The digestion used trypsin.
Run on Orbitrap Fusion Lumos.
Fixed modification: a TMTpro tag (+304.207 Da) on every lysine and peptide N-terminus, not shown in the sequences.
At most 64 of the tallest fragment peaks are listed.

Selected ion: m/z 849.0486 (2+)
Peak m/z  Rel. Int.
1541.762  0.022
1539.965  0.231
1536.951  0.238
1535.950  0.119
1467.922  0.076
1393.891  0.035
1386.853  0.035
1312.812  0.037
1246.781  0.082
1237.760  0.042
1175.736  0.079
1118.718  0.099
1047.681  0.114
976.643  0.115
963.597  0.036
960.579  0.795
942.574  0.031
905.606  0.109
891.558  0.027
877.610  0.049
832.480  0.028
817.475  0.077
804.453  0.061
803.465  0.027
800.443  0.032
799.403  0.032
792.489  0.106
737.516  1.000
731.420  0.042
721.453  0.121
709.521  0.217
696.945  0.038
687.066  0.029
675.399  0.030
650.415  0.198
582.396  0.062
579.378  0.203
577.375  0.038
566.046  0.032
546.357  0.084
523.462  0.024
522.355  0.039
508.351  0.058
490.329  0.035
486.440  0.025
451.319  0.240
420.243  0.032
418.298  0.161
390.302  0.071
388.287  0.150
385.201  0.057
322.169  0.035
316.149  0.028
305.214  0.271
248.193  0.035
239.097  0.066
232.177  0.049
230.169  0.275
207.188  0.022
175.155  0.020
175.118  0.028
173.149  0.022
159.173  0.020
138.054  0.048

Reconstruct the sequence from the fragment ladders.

Precursor (2+) at m/z 849.0486: neutral mass 1696.083 Da.

Reading the y ions from the C-terminus, with water plus a proton (19.018) as the start:
y1 451.319: +432.301 = K(+304.21)
y2 522.355: +71.036 = A
y3 579.378: +57.023 = G
y4 650.415: +71.037 = A
y5 721.453: +71.038 = A
y6 792.489: +71.036 = A
y8 960.579: +168.090 = tentatively A + P, order unknown
Remainder from the last y ion to MH+: 736.51 = K(+304.21) with the terminal +304.21

b-ion ladder, read starting at the N-terminus, from a single proton (1.007):
b1 737.516: +736.509 = K(+304.21) with the terminal +304.21
b3 905.606: +168.090 = tentatively A + P, order unknown
b4 976.643: +71.037 = A
b5 1047.681: +71.038 = A
b6 1118.718: +71.037 = A
b7 1175.736: +57.018 = G
b8 1246.781: +71.045 = A
Beyond the last b ion, up to the whole peptide (MH+, less water): 432.30 = K(+304.21)

Sequence with mass gaps: K(168.090 Da)AAAGAK.

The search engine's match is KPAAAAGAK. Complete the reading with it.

PA weighs 168.090, for the gap of 168.090.
The peptide's calculated mass is 1696.082 Da.

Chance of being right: 99%
Marked peaks:
* 305.21 = tag ion
* 451.32 = y1
* 522.36 = y2
* 579.38 = y3
* 650.42 = y4
* 709.52 = a1
* 721.45 = y5
* 737.52 = b1
* 792.49 = y6
* 877.61 = a3
* 905.61 = b3
* 960.58 = y8
* 976.64 = b4
* 1047.68 = b5
* 1118.72 = b6
* 1175.74 = b7
* 1246.78 = b8